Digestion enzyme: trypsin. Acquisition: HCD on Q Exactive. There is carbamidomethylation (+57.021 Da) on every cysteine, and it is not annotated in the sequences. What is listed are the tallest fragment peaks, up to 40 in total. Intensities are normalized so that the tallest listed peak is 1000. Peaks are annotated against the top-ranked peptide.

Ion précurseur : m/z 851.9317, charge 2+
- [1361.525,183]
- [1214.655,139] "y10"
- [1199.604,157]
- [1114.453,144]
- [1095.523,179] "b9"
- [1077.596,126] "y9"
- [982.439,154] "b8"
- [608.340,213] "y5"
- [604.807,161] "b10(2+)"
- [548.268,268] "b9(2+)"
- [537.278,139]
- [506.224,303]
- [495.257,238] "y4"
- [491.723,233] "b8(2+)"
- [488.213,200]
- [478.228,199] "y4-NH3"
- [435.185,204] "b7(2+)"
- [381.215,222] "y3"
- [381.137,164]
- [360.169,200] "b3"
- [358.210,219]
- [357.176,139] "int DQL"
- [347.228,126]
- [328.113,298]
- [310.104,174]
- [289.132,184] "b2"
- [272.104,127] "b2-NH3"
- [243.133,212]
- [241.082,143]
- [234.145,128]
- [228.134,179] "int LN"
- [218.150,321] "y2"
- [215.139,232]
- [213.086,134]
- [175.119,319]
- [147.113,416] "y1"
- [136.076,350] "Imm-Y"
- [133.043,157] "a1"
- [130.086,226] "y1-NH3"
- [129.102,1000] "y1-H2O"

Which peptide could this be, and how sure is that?
#1 CKAEHDQLLLNYAK [confident, 99%]

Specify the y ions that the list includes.
y1, y2, y3, y4, y5, y9 and y10.

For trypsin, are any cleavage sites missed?
1 missed: after K2.

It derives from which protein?
Lamin-B1 (LMNB1, P20700), residues 110 to 123.